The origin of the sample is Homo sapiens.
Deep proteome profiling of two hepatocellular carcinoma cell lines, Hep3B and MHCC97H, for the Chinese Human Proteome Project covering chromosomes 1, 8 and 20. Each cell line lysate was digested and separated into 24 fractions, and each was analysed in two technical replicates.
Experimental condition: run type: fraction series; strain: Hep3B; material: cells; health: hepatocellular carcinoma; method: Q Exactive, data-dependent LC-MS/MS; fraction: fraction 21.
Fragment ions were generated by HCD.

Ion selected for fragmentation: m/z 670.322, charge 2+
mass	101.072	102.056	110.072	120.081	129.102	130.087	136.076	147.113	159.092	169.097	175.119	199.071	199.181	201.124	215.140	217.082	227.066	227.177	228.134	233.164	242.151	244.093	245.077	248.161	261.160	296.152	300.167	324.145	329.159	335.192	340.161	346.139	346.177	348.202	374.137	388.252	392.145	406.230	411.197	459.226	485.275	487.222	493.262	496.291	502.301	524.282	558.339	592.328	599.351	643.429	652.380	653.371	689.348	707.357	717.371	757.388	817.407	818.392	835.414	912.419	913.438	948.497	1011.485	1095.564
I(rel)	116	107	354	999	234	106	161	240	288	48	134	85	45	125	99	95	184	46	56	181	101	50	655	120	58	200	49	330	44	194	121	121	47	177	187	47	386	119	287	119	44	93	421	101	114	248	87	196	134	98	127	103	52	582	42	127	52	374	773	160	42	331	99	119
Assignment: EDFLQDVSASTK
Assignment confidence: 99%
Other possibilities: none
Calculated monoisotopic mass: 1338.6303 Da | Protein: Poly [ADP-ribose] polymerase 1 (PARP1, P09874) | Location: 456-467 | Protein's organism: Homo sapiens | Observed mass: 1338.629 Da
Matched peaks: 147.113 = y1 +K; 248.161 = y2 +T; 335.192 = y3 +S; 406.230 = y4 +A; 493.262 = y5 +S; 592.328 = y6 +V; 707.357 = y7 +D; 835.414 = y8 +Q; 948.497 = y9 +L; 1095.564 = y10 +F; 245.077 = b2 +ED; 392.145 = b3 +F; 129.102 = y1-18; 130.087 = y1-17; 689.348 = y7-18; 817.407 = y8-18; 818.392 = y8-17; 227.066 = b2-18; 374.137 = b3-18; 487.222 = b4-18; 102.056 = a1; 217.082 = a2; 233.164 = int FL-28; 242.151 = int LQ; 244.093 = int QD; 261.160 = int FL; 101.072 = imm Q; 120.081 = imm F